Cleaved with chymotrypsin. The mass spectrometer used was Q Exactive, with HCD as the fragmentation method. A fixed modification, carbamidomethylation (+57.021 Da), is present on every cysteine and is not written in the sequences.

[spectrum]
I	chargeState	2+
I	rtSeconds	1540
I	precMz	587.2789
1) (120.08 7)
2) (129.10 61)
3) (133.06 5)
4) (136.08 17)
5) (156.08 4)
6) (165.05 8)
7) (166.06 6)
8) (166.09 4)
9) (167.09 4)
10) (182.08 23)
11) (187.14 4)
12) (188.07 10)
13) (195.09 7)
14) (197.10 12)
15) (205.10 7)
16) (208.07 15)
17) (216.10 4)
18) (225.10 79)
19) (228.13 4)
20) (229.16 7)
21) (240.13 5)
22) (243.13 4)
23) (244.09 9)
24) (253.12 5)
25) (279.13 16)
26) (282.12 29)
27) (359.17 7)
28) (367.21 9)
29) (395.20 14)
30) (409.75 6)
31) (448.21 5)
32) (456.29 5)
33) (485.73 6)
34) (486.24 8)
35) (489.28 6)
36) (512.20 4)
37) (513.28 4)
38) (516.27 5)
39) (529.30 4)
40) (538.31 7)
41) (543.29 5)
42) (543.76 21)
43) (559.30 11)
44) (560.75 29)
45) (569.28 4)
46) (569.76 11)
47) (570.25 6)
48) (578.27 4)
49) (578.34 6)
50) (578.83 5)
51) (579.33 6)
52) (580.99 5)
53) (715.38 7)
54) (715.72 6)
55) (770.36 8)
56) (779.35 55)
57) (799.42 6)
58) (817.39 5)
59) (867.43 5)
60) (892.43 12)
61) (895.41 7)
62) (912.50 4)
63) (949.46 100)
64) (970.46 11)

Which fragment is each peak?
y1 +Y = 182.08; y2 +P = 279.13; y6 = 779.35; y7 +L = 892.43; y8 +G = 949.46; y9(2+) +H = 543.76; b2 +SH = 225.10; b3 +G = 282.12; b4 +L = 395.20; b8 = 895.41; b8(2+) = 448.21; a2 = 197.10; a4 = 367.21; a8 = 867.43; precursor-H2O(2+) = 578.27; int. HG-CO = 167.09; int. HG = 195.09; immonium Y = 136.08

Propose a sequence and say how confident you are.
1. SHGLPRCSPY (high)

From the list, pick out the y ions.
y1, y2, y6, y7, y8 and y9.

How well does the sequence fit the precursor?
The theoretical m/z is 587.2771, which gives an error of +3.0 ppm.